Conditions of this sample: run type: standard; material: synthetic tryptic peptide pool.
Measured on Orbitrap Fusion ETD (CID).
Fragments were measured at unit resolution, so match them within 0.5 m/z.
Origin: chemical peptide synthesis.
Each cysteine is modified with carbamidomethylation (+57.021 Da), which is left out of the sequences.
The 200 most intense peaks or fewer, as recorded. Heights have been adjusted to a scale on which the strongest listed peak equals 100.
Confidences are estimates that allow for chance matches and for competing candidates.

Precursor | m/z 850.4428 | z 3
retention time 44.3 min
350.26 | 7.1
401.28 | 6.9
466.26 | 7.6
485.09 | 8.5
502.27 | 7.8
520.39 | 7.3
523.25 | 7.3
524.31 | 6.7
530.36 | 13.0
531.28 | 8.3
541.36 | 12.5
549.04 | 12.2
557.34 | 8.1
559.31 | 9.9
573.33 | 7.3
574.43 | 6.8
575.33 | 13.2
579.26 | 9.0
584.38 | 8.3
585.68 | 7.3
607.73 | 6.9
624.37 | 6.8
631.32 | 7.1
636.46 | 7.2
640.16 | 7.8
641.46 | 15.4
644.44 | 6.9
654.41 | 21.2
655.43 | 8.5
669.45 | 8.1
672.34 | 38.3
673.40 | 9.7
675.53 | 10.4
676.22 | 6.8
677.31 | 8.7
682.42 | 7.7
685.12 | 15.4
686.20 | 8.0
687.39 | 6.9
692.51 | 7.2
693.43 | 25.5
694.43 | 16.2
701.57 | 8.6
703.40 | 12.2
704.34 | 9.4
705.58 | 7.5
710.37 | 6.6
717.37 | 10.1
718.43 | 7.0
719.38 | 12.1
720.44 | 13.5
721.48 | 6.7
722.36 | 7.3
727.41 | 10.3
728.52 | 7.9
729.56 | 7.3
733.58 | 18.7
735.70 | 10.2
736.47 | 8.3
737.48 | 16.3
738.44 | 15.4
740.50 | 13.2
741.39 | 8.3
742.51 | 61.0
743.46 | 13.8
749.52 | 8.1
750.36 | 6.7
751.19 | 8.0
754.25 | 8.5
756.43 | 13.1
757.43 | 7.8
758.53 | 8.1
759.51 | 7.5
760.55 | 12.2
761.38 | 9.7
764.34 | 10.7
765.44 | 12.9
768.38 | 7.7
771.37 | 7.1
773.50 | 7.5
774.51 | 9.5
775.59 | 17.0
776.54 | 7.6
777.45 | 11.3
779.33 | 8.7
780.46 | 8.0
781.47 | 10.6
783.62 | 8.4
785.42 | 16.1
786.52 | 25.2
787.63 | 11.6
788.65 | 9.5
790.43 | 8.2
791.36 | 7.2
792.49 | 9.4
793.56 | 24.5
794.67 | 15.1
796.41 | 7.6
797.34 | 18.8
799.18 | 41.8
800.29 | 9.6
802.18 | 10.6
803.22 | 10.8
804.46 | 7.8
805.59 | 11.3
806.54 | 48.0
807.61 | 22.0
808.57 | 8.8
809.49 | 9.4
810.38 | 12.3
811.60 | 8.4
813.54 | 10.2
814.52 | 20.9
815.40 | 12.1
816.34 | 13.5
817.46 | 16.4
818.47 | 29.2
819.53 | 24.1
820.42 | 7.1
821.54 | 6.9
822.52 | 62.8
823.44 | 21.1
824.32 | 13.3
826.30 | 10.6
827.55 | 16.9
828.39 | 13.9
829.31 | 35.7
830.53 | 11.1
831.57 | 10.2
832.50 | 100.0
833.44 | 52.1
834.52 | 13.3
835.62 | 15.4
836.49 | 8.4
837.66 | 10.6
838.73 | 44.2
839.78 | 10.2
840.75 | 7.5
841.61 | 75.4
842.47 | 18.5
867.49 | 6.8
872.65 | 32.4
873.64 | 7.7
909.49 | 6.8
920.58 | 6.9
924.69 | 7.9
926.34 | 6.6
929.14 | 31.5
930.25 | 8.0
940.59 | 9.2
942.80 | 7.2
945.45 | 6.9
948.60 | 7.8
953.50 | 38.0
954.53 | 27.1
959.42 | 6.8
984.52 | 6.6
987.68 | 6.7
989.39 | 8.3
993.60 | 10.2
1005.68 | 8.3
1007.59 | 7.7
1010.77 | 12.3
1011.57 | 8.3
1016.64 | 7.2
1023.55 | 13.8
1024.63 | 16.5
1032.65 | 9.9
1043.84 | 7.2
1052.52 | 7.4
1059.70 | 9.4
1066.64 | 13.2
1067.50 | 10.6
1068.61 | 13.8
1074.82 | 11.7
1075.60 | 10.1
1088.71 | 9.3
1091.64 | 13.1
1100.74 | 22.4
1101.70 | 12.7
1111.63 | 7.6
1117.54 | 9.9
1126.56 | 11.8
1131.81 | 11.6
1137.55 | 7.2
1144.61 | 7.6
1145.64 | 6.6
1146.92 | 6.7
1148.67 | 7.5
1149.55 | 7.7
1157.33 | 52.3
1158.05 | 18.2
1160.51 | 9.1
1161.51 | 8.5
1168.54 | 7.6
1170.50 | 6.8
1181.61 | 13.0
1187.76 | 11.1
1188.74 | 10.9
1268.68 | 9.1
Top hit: VHITLHHEEANSDIFLYEILR
P(correct): 99%
Chemical formula: C116H177N31O34; Calculated mass: 2548.3074 Da; Intensity explained: 23%; Backbone bonds with an ion: 16 of 20; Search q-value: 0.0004
Fragment annotation:
ion	m/z
y3	401.28
y4	530.36
y5	693.43
y6	806.54
y7	953.50
y8	1066.64
y9	1181.61
y10	1268.68
y12^2	727.41
y16^2	993.60
y18^2	1100.74
y19^2	1157.33
b3	350.26
b6	701.57
b7	838.73
b10^2	584.38
b11^2	641.46
b12^2	685.12
b13^2	742.51
b14^2	799.18
b15^2	872.65
b16^2	929.14
b17^2	1010.77
b19^2	1131.81
y6 M+1	807.61
b7 M+1	839.78
y7 M+1	954.53
y8 M+1	1067.50